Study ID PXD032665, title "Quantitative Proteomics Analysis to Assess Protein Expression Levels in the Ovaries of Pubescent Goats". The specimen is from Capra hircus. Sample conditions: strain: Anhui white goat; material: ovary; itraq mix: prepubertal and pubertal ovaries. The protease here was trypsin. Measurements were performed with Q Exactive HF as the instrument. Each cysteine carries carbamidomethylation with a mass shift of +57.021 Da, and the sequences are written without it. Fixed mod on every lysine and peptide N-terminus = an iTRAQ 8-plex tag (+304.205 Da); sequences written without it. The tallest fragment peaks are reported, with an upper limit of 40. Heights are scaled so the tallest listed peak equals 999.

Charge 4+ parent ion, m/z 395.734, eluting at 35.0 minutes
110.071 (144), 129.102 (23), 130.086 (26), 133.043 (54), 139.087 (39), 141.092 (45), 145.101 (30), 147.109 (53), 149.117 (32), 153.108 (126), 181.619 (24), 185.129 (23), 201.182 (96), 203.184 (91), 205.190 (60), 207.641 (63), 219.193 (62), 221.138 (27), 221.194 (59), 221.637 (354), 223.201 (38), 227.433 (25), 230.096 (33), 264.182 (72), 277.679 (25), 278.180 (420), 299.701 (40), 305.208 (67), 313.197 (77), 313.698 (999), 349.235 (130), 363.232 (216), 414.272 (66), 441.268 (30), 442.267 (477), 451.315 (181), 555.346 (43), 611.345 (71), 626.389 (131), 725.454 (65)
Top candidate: HIAVFPCK
Confidence in the match: 0.99
Modified residues: only the fixed ones
Calculated monoisotopic mass: 1578.9166 Da
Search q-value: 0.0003
Protein's organism: Capra hircus
Labelled peaks: H immonium = 110.071 | C(cam) immonium = 133.043 | IA internal = 185.129 | b(1)^2 = 221.637 | b(2)^2 = 278.180 | cleaved tag = 305.208 | b(3)^2 = 313.698 | b(4)^2 = 363.232 | a(1) = 414.272 | b(1) = 442.267 | y(1) = 451.315 | b(2) = 555.346 | y(2) = 611.345 | b(3) = 626.389 | b(4) = 725.454